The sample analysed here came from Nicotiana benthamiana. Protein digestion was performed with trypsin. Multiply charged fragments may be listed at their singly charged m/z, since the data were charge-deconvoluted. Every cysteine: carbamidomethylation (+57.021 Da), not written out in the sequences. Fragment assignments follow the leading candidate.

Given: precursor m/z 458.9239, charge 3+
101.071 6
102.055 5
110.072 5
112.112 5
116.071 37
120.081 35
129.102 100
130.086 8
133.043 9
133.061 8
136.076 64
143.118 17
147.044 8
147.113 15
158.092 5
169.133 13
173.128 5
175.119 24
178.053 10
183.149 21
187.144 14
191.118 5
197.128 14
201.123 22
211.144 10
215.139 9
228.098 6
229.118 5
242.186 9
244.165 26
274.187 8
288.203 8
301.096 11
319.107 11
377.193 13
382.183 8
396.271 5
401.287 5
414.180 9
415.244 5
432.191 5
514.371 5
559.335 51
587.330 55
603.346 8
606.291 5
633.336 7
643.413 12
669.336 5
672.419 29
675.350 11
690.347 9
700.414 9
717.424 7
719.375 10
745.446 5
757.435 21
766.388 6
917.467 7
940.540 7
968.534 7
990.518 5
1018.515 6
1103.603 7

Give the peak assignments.
y1 116.071
Imm-C(cam) 133.043
Imm-Y 136.076
y2 244.165
internal GCT-H2O 301.096
internal GCT 319.107
b3 377.193
internal LGCT 432.191
a5 559.335
b5 587.330
a6 672.419
y6 675.350
b6 700.414
b7 757.435
b8 917.467
a9 990.518
b9 1018.515

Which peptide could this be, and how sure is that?
YGRPLLGCTIKP, probability 0.99